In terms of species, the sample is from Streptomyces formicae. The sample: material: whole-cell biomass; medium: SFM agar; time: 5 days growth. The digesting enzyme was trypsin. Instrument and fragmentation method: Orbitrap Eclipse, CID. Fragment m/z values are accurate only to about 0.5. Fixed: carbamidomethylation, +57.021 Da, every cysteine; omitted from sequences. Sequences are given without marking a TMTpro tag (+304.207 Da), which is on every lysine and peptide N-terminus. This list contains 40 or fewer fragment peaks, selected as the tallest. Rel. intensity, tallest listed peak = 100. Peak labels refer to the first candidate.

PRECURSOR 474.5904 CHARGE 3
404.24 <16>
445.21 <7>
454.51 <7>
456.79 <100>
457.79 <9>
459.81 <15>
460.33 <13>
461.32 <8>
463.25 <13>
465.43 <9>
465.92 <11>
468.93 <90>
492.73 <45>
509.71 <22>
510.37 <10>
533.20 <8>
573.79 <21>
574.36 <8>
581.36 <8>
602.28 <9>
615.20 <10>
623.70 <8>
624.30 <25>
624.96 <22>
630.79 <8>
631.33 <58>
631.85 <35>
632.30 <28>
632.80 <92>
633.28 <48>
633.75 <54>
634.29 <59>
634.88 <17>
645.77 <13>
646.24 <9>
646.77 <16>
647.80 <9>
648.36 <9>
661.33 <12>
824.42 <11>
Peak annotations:
- 468.93: prec-H2O(3+)
- 624.30: b(7)(2+)
- 509.71: b(5)(2+)
- 573.79: b(6)(2+)
- 404.24: y(3)
- 661.33: y(5)
- 824.42: y(6)
- 581.36: b(2)-NH3
- 533.20: y(4)
- 445.21: b(4)(2+)
Likeliest peptide: RHYQEQTR (99%)
Calculated mass: 1420.7496 Da; Bonds covered: 6 of 7; Source protein: Lipoprotein (KY5_4663c, A0A291QDA6); Taxon: Streptomyces formicae; Observed mass: 1420.749 Da; Stretches of unproven order: R1-H2